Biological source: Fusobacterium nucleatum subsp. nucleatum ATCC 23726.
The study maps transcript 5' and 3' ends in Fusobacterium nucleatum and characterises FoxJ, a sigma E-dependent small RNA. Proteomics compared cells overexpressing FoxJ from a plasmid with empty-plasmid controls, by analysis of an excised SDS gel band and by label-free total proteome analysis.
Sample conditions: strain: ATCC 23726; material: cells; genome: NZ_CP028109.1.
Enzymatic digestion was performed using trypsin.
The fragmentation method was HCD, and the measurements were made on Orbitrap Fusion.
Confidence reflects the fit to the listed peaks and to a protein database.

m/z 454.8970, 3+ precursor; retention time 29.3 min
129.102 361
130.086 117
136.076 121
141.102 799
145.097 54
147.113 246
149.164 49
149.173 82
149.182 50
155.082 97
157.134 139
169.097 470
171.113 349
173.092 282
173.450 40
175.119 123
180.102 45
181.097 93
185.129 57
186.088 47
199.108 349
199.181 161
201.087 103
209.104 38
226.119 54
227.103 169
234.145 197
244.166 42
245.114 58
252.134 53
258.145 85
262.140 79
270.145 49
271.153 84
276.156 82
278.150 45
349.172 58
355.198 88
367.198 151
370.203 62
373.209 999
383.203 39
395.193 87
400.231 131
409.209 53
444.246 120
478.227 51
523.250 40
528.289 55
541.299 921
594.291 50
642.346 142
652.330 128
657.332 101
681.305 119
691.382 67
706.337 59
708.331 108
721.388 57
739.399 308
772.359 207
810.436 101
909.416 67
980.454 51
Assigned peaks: 175.119 y1 +R | 400.231 y3 +PQ | 528.289 y4 +Q | 657.332 y5 +E | 772.359 y6 +N(+0.98) | 909.416 y7 +H | 980.454 y8 +A | 185.129 b2 +IA | 383.203 y3-NH3 | 157.134 a2
Suggested sequence: IAPTAHN(+0.98)EQPQR (90%)
Elemental formula: C57H91N19O20; Monoisotopic mass: 1361.6688 Da; Share of listed intensity explained: 10%; Protein match: Nitroreductase family protein (HMPREF0397_0434, D5RB49); Species: Fusobacterium nucleatum; Observed mass: 1361.669 Da; Residues whose order the peaks leave open: I1-A2, P3-T4, P10-Q11